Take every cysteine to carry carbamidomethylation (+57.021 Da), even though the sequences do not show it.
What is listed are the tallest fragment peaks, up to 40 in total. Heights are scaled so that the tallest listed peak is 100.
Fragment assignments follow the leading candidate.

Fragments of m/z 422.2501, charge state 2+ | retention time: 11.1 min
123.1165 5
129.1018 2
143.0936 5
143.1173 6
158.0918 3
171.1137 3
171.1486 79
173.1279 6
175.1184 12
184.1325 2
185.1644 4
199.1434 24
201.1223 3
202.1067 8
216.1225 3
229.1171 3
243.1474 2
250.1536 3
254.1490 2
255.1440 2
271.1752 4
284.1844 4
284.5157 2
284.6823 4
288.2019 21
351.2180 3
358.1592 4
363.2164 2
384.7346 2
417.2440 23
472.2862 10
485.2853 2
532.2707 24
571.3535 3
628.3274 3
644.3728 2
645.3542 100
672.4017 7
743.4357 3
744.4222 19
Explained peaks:
y1 +R: 175.1184
y2 +L: 288.2019
y3 +Q(deam): 417.2440
y4 +D: 532.2707
y5 +L: 645.3542
y6 +V: 744.4222
b2 +VV: 199.1434
y1-NH3: 158.0918
y2-NH3: 271.1752
y5-NH3: 628.3274
a2: 171.1486
int LD-CO: 201.1223
int LD: 229.1171
int LDQ(deam): 358.1592
Candidates:
  VVLDQ(deam)LR | very high
Mods: deamidation on Q5; Molecular formula: C37H66N10O12; Share of listed intensity explained: 76%; Protein match: Myosin-2 heavy chain (mhcA, P08799); Location: 671-677; Protein's organism: Dictyostelium discoideum; Neutral mass: 842.486 Da; Stretches of unproven order: none

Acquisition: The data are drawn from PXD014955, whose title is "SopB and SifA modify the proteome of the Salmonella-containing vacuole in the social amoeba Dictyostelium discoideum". Species in the dataset: Dictyostelium discoideum and Salmonella enterica subsp. enterica serovar Typhimurium str. 14028S. Recorded for this sample: fraction: gel slice 2. The protease here was trypsin. Fragmentation: HCD; instrument: Q Exactive.